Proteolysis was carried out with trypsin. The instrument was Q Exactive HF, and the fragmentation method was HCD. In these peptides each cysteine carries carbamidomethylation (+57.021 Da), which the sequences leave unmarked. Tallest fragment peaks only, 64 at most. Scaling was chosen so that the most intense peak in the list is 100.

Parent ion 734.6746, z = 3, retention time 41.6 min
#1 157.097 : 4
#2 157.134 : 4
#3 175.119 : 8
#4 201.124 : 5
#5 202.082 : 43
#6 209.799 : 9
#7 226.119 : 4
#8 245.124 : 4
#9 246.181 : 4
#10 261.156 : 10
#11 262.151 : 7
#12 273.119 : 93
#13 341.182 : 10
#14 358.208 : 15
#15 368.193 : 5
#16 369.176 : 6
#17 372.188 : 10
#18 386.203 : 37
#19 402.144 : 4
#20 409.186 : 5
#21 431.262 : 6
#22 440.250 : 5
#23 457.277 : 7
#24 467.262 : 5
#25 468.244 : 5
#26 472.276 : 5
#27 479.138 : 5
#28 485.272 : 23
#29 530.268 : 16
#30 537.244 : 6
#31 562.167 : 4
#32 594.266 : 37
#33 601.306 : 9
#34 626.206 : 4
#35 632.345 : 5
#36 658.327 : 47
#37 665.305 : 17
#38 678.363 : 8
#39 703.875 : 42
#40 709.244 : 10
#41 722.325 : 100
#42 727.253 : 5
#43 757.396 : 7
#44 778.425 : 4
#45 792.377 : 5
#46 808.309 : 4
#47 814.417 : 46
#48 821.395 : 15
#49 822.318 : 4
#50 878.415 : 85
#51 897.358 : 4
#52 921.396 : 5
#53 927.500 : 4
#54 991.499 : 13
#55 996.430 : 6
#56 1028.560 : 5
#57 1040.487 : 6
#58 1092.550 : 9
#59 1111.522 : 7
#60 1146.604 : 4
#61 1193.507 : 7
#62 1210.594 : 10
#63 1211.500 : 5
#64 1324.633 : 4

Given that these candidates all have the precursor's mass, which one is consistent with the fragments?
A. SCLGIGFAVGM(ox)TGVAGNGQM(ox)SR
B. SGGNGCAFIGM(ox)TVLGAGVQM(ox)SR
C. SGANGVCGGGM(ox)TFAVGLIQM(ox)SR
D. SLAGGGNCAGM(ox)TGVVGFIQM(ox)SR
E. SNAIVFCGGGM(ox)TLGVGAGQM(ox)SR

E
Matched b and y ion counts: 5 for A, 7 for B, 4 for C, 6 for D and 17 for E.

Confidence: 99%
What each peak is: 722.325 = y7, 273.119 = b3, 878.415 = y9, 658.327 = y7-CH4SO, 814.417 = y9-CH4SO, 202.082 = b2, 594.266 = y5, 386.203 = b4, 485.272 = b5, 665.305 = y6, 530.268 = y5-CH4SO, 358.208 = a4, 821.395 = y8, 991.499 = y10, 601.306 = y6-CH4SO, 1092.550 = y11, 175.119 = y1, 457.277 = a5, 757.396 = y8-CH4SO, 1193.507 = b12-H2O, 262.151 = y2, 431.262 = int. AIVF, 537.244 = y4, 369.176 = b4-NH3, 409.186 = y3, 467.262 = b5-H2O, 632.345 = b6, 792.377 = b7, 368.193 = b4-H2O, 468.244 = b5-NH3, 157.097 = int. GV, 927.500 = y10-CH4SO, 245.124 = a3